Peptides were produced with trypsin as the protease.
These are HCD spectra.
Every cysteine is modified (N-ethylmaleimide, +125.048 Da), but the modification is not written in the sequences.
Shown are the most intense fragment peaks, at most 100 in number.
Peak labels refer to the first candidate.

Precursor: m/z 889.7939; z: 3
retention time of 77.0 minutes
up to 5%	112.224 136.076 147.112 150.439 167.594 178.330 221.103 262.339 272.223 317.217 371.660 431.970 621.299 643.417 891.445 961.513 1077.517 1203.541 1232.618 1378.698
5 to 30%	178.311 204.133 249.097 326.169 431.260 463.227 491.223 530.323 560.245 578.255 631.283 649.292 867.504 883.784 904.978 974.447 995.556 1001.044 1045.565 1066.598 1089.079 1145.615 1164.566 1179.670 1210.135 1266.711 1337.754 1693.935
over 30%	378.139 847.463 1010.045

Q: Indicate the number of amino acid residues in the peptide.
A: Residues: 26.

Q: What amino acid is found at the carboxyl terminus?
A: Lysine, K.

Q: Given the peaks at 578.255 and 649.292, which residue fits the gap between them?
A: The difference is 71.037, which corresponds to alanine (A), residue mass 71.037.

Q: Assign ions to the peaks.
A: y1 +K at 147.11, y2 +G at 204.13, y3 +I at 317.22, y4 +N at 431.26, y5 +V at 530.32, y6 +I at 643.42, y8 +SH at 867.50, y9 +Q at 995.56, y10 +A at 1066.60, y11 +L at 1179.67, y12 +S at 1266.71, y13 +A at 1337.75, y17 at 1693.94, y17(2+) at 847.46, y18(2+) +D at 904.98, y19(2+) +L at 961.51, y20(2+) +P at 1010.05, y21(2+) +A at 1045.57, y22(2+) +S at 1089.08, y23(2+) +L at 1145.62, y24(2+) +E at 1210.14, b2 +(-17.03)-QH at 249.10, b3 +E at 378.14, b4 +L at 491.22, b5 +S at 578.26, b6 +A at 649.29, b9 +PLD at 974.45, b24(2+) at 1232.62, y20-H2O(2+) at 1001.04, b5-H2O at 560.25, b6-H2O at 631.28, b12-H2O(2+) at 621.30, a2 at 221.10, a4 at 463.23, precursor-H2O(3+) at 883.78, internal PLD at 326.17

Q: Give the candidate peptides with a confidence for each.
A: (-17.03)-QHELSAPLDPTSAASLAQSHIVNIGK
Confidence: secure

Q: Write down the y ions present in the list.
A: y1, y2, y3, y4, y5, y6, y8, y9, y10, y11, y12, y13, y17, y18, y19, y20, y21, y22, y23 and y24.

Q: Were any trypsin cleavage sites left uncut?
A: Count: 0.